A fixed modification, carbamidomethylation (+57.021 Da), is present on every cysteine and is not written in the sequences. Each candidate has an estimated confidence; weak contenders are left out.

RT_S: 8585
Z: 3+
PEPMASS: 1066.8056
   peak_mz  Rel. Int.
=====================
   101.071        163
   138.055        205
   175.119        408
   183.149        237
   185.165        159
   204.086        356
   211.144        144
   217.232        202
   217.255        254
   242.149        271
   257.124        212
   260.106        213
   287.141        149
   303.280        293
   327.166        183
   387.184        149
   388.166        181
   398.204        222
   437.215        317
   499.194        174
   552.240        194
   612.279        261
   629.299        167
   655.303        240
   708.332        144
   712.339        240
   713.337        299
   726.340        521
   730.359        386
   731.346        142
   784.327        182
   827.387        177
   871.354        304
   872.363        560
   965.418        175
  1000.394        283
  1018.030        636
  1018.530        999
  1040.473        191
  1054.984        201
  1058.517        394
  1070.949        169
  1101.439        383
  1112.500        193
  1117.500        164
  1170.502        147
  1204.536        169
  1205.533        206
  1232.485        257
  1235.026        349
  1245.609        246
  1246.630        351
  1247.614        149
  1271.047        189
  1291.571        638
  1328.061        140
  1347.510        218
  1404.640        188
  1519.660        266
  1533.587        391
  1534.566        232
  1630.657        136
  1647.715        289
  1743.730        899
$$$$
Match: QQMQLTPGSSPTQAPIGEDMTESTMDFDR 0.99
Modified residues: none
Molecular formula: C131H208N36O51S3
Calculated mass: 3197.3951 Da
Precursor error: -0.0 ppm
Bonds covered: 16 of 28
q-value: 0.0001
Organism: Homo sapiens
Precursor neutral mass: 3197.395 Da
What each peak is:
  1743.730 y15
  872.363 y15 2+
  175.119 y1
  1533.587 y13
  730.359 b6
  1101.439 y9
  1235.026 y23 2+
  437.215 y3
  871.354 y7
  713.337 b6-NH3
  1000.394 y8
  242.149 internal QL
  612.279 b5-NH3
  1232.485 y10
  712.339 b6-H2O
  183.149 internal PI-CO
  398.204 internal PTQA
  1347.510 y11
  260.106 internal QM
  257.124 b2
  552.240 y4
  1040.473 b10-H2O
  327.166 internal PTQ
  784.327 y6
  388.166 b3
  499.194 b4-NH3
  1070.949 y19 2+
  629.299 b5
  101.071 a1
  211.144 internal PI

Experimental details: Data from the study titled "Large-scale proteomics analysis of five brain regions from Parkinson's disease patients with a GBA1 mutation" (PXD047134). This one is from Homo sapiens. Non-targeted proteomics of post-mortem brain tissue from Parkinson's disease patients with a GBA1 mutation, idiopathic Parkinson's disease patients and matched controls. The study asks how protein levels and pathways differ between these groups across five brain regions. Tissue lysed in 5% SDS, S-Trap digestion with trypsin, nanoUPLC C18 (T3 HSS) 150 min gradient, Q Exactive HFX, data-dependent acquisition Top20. Sample details: material: brain tissue; clinical group: idiopathic Parkinson's disease. Peptides were generated by digestion with trypsin. The method of fragmentation was HCD.